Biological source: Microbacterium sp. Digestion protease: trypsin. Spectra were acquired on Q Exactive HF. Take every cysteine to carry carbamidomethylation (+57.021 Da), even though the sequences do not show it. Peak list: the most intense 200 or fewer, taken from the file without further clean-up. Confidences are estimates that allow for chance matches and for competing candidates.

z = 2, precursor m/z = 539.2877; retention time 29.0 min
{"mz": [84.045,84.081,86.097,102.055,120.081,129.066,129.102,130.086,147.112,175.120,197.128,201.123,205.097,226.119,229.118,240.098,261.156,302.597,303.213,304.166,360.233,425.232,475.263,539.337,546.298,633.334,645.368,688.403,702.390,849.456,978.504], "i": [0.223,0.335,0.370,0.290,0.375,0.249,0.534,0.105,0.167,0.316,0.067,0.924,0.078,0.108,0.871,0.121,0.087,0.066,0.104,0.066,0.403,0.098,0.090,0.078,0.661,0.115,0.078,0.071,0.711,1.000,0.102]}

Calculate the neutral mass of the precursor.
First m/z − 1.00728, then × 2: 1076.561 Da.

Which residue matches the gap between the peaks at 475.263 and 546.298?
Taking the difference yields 71.035, in agreement with alanine (A), residue mass 71.037.

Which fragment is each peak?
175.120 y(1), 303.213 y(2), 360.233 y(3), 475.263 y(4), 546.298 y(5), 645.368 y(6), 702.390 y(7), 849.456 y(8), 425.232 y(8)^2+, 978.504 y(9), 229.118 b(2), 201.123 a(2), 205.097 internal-FG, 304.166 internal-FGV, 84.045 imm. E-18, 84.081 imm. K-17, 102.055 imm. E, 120.081 imm. F

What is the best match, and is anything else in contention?
VEFGVADGKR (99%)

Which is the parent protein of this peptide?
Cold shock domain-containing protein (NMQ05_13510, A0ACD4B3U5, Microbacterium maritypicum), residues 45 to 54.

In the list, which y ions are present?
y1, y2, y3, y4, y5, y6, y7, y8 and y9.